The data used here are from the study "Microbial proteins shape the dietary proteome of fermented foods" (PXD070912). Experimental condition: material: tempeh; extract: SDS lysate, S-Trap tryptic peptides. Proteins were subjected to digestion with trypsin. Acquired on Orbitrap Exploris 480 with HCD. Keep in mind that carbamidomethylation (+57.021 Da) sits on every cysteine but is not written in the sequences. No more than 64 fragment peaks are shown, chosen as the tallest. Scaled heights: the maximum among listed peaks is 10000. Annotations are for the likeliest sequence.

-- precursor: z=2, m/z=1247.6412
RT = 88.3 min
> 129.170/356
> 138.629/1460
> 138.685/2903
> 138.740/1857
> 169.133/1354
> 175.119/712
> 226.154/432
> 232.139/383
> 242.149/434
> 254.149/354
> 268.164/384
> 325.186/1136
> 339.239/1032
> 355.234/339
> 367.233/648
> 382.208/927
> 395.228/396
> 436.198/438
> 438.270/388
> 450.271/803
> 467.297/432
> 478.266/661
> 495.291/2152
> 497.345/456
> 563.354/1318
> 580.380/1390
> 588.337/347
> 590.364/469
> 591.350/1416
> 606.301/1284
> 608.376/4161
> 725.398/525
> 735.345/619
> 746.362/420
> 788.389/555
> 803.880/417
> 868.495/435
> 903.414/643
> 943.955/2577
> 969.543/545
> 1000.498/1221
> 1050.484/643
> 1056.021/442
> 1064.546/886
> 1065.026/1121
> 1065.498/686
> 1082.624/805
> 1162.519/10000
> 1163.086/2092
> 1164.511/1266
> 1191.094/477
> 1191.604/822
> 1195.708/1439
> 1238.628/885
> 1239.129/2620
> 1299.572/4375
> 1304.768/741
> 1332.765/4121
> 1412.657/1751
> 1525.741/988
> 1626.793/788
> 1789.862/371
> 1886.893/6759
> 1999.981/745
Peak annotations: 175.119 is y1+ +R; 436.198 is y3+ +TC; 606.301 is y5+ +GL; 735.345 is y6+ +E; 1162.519 is y10+; 1299.572 is y11+ +H; 1412.657 is y12+ +L; 1525.741 is y13+ +L; 1626.793 is y14+ +T; 1789.862 is y15+ +Y; 1886.893 is y16+ +P; 943.955 is y16++; 1999.981 is y17+ +L; 1000.498 is y17++; 1191.094 is y21++; 268.164 is b3+ +LGP; 367.233 is b4+ +V; 495.291 is b5+ +Q; 608.376 is b6+ +L; 868.495 is b8+ +PY; 969.543 is b9+ +T; 1082.624 is b10+ +L; 1195.708 is b11+ +L; 1332.765 is b12+ +H; 1056.021 is y18-NH3++; 478.266 is b5-NH3+; 590.364 is b6-H2O+; 591.350 is b6-NH3+; 339.239 is a4+; 467.297 is a5+; 580.380 is a6+; 1304.768 is a12+; 1238.628 is precursor-H2O++; 1239.129 is precursor-NH3++; 242.149 is internal QL; 254.149 is internal GPV; 325.186 is internal PVQ; 382.208 is internal GPVQ; 438.270 is internal PVQL; 588.337 is internal PYTLL; 725.398 is internal PYTLLH; 1191.604 is y21++ isotope
Putative peptide: LGPVQLPYTLLHPNSEEGLTCR 0.99
Modifications: only the fixed ones; Calculated mass: 2493.2686 Da; Intensity explained: 75%